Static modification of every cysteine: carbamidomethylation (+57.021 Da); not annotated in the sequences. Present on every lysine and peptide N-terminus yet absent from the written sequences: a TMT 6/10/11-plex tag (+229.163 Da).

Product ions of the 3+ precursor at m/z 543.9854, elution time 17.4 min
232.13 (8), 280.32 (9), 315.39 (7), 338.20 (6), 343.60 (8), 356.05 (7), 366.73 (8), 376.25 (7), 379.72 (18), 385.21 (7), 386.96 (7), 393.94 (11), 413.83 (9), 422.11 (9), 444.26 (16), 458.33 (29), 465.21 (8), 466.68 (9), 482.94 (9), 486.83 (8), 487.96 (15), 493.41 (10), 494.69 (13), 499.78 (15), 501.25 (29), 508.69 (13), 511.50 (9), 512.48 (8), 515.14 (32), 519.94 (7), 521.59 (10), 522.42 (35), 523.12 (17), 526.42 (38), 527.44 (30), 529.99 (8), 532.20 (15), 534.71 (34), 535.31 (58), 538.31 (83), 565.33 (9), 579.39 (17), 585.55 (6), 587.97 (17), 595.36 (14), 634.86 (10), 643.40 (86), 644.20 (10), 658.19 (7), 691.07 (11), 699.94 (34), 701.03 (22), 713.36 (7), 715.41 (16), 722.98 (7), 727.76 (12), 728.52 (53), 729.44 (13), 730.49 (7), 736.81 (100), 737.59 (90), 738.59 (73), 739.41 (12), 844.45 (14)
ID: KAQENQQIGR (confidence 0.99)
Calculated mass: 1628.9364 Da; Mass error: -1.2 ppm; Matched intensity: 33%; Cleavages seen: 9 of 9; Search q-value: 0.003; Taxon: Homo sapiens
Interpreted peaks:
232.13 8 y2
280.32 9 ?
315.39 7 ?
338.20 6 ?
343.60 8 ?
356.05 7 ?
366.73 8 ?
376.25 7 ?
379.72 18 ?
385.21 7 ?
386.96 7 ?
393.94 11 b3^2
413.83 9 ?
422.11 9 ?
444.26 16 ?
458.33 29 b4^2
465.21 8 ?
466.68 9 ?
482.94 9 ?
486.83 8 y8^2
487.96 15 ?
493.41 10 ?
494.69 13 ?
499.78 15 ?
501.25 29 ?
508.69 13 ?
511.50 9 ?
512.48 8 ?
515.14 32 b5^2
519.94 7 ?
521.59 10 ?
522.42 35 y9^2
523.12 17 ?
526.42 38 ?
527.44 30 ?
529.99 8 ?
532.20 15 ?
534.71 34 ?
535.31 58 ?
538.31 83 precursor-H2O^3
565.33 9 ?
579.39 17 b6^2
585.55 6 ?
587.97 17 ?
595.36 14 ?
634.86 10 ?
643.40 86 b7^2
644.20 10 ?
658.19 7 ?
691.07 11 b8-H2O^2
699.94 34 b8^2
701.03 22 ?
713.36 7 ?
715.41 16 y6
722.98 7 ?
727.76 12 ?
728.52 53 b9^2
729.44 13 ?
730.49 7 ?
736.81 100 ?
737.59 90 ?
738.59 73 ?
739.41 12 ?
844.45 14 y7

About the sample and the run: Sample: Homo sapiens. Enzymatic digestion was performed using trypsin. The measurements used Orbitrap Fusion Lumos as the mass spectrometer and CID for fragmentation. MS2 resolution: low (0.5 m/z tolerance).